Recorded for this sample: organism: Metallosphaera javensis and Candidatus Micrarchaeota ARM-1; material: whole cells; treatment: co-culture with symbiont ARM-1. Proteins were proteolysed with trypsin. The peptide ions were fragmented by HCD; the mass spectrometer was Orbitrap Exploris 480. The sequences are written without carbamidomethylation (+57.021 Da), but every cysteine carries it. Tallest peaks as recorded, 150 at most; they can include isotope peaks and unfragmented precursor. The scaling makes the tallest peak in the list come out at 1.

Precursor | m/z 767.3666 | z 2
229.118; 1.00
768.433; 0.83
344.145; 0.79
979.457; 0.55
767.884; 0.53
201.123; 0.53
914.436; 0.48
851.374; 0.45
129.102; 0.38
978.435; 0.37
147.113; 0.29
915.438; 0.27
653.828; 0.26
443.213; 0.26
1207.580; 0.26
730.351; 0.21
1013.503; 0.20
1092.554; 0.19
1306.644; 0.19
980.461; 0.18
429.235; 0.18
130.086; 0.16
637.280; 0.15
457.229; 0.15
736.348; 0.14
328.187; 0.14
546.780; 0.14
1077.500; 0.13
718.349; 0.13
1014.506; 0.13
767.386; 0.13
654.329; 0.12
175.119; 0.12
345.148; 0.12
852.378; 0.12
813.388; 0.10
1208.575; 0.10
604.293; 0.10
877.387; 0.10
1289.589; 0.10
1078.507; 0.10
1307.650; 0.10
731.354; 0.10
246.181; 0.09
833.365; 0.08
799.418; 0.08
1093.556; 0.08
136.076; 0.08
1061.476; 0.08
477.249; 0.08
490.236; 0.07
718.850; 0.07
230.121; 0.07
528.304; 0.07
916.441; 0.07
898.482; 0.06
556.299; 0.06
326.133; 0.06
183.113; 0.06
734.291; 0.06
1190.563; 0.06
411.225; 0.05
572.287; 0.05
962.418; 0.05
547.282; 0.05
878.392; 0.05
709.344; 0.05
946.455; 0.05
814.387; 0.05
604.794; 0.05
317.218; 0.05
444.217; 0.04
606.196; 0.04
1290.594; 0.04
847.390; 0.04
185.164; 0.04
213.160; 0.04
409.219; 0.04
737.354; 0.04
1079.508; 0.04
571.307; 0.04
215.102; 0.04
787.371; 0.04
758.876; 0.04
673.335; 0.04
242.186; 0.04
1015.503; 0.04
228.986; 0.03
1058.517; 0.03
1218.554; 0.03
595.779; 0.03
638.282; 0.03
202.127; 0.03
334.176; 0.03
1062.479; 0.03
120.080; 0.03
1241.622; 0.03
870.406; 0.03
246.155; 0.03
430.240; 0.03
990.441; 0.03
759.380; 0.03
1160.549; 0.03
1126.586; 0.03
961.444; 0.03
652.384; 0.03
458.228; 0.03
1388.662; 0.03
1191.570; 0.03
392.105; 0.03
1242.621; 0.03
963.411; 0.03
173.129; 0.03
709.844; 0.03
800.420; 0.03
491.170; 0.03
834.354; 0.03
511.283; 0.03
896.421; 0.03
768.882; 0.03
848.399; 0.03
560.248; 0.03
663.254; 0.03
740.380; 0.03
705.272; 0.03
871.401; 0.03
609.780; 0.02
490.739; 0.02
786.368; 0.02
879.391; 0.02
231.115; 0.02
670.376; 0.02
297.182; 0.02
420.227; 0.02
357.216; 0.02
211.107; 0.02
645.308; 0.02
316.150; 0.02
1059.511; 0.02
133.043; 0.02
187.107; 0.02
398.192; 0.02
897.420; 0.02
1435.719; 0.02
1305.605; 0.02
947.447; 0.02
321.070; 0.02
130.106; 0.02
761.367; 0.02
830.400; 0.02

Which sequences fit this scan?
LDDLVTM[Oxidation]GTYYAR - almost certain, 99%

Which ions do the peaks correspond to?
136.08 imm. Y
175.12 y1
201.12 a2
202.13 a2 M+1
211.11 b2-H2O
229.12 b2
230.12 b2 M+1
246.16 y2
316.15 a3
326.13 b3-H2O
328.19 int DLV
344.15 b3
345.15 b3 M+1
409.22 y3
429.24 a4
430.24 a4 M+1
443.21 int DDLV
444.22 int DDLV M+1
457.23 b4
458.23 b4 M+1
528.30 a5
556.30 b5
572.29 y4
673.34 y5
730.35 y6
731.35 y6 M+1
740.38 b7-CH4SO
786.37 b7-H2O
813.39 y7-CH4SO
814.39 y7-CH4SO M+1
877.39 y7
878.39 y7 M+1
879.39 y7 M+2
914.44 y8-CH4SO
915.44 y8-CH4SO M+1
916.44 y8-CH4SO M+2
978.44 y8
1013.50 y9-CH4SO
1014.51 y9-CH4SO M+1
1015.50 y9-CH4SO M+2
1077.50 y9
1078.51 y9 M+1
1079.51 y9 M+2
1126.59 y10-CH4SO
1241.62 y11-CH4SO
1242.62 y11-CH4SO M+1
1305.61 y11

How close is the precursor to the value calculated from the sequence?
The theoretical m/z is 767.3663, which gives an error of +0.4 ppm.